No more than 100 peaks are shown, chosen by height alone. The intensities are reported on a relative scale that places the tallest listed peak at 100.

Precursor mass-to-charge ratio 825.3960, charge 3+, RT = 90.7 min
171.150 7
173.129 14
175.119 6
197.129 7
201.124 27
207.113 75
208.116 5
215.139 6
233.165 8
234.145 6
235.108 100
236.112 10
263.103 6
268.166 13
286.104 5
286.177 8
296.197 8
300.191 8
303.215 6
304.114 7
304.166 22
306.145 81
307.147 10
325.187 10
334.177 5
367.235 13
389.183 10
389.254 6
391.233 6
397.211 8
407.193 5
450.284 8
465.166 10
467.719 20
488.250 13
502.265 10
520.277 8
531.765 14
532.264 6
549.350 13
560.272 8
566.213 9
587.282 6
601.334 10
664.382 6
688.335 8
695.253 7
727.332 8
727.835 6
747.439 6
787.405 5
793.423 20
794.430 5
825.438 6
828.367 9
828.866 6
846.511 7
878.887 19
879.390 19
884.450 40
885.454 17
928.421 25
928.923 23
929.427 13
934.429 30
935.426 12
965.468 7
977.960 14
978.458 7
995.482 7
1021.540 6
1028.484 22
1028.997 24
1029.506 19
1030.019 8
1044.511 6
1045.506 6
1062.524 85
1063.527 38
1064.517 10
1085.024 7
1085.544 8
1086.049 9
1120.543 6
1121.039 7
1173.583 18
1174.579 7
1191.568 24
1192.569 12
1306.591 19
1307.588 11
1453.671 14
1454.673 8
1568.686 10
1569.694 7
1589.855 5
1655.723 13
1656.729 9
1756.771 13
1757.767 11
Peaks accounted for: 235.11 b2 | 1062.52 y9 | 306.15 b3 | 207.11 a2 | 1063.53 y9 isotope | 201.12 int TV | 928.42 y16++ | 1191.57 y10 | 928.92 y16++ isotope | 1028.48 y18++ | 793.42 y6 | 879.39 y15++ isotope | 1306.59 y11 | 878.89 y15++ | 173.13 int TV-CO | 977.96 y17++ | 531.77 y9++ | 1453.67 y12 | 1756.77 y15 | 1655.72 y14 | 549.35 y4 | 929.43 y16++ 2nd isotope | 268.17 int ALT-H2O | 1192.57 y10 isotope | 1757.77 y15 isotope | 1307.59 y11 isotope | 307.15 b3 isotope | 465.17 int SDFD | 236.11 b2 isotope | 502.27 b5-H2O | 1568.69 y13 | 601.33 b6-H2O | 1656.73 y14 isotope | 828.37 y14++ | 300.19 int TVV | 450.28 y3 | 286.18 int ALT | 1454.67 y12 isotope | 727.33 y12++ | 397.21 y6++ | 520.28 b5 | 965.47 y8 | 197.13 int LT-H2O | 1085.02 y19++ | 978.46 y17++ isotope | 1569.69 y13 isotope | 304.11 int TSD | 1121.04 y20++ isotope | 828.87 y14++ isotope | 263.10 int DF | 587.28 y10-H2O++ | 215.14 int LT | 664.38 y5 | 303.22 y2 | 532.26 y9++ isotope | 1045.51 y9-NH3 | 727.84 y12++ isotope | 1044.51 y9-H2O | 1120.54 y20++ | 286.10 int TSD-H2O | 208.12 a2 isotope | 794.43 y6 isotope
Peptide: AYALTVVTSDFDEPGDEDVFRK
How sure: 99%
Modifications: none
Bonds covered: 18 of 21
Likely co-fragmented peptide: VGFIGLYRDPETLQPVQYYSK [z=3] - 234.15 y2 | 304.17 b3 | 560.27 y4 | 688.34 y5 | 787.41 y6 | 884.45 y7

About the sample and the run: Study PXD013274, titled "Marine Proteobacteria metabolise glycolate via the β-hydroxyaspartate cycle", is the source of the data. Species sampled: Paracoccus denitrificans PD1222. Conditions of this sample: strain: PD1222; material: cells; time: mid-exponential phase; extract: SDS lysate, tryptic peptides (SP3). Enzyme used for proteolysis: trypsin. The instrument used was Q Exactive.